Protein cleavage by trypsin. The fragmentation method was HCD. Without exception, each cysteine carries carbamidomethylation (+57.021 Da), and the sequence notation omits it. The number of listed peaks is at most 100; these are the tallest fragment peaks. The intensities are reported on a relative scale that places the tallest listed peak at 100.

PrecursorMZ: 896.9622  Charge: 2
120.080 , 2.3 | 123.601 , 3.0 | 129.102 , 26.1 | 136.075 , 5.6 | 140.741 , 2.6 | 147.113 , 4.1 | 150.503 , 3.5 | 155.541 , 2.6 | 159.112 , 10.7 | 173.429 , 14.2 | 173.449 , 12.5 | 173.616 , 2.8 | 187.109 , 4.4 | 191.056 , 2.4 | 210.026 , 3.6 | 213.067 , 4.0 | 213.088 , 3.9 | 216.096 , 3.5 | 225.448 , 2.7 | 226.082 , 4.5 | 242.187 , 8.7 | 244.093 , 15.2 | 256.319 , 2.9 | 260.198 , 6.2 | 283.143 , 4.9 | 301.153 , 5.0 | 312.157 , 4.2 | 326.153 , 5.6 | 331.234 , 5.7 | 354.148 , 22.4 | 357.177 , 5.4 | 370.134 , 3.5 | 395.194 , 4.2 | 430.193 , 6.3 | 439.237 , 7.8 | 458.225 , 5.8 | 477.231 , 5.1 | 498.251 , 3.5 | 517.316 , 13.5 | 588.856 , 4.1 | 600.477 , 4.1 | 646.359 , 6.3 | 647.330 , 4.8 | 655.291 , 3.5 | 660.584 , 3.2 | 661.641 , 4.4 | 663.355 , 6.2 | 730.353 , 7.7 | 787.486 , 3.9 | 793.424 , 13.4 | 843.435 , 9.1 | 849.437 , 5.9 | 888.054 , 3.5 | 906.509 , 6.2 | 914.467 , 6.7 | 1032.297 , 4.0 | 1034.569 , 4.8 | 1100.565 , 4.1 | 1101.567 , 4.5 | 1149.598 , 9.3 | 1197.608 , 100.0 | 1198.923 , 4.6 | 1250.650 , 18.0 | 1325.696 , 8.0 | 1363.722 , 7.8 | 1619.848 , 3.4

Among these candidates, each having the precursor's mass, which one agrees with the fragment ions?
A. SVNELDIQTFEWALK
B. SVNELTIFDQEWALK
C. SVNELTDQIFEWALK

Result: C, SVNELTDQIFEWALK.

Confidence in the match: 99%
Peak labels: 147.113: y1, 260.198: y2, 331.234: y3, 517.316: y4, 646.359: y5, 793.424: y6, 906.509: y7, 1034.569: y8, 1149.598: y9, 1250.650: y10, 1363.722: y11, 187.109: b2, 301.153: b3, 430.193: b4, 129.102: y1-H2O, 242.187: y2-H2O, 283.143: b3-H2O, 159.112: a2, 357.177: internal NEL, 458.225: internal NELT, 120.080: immonium F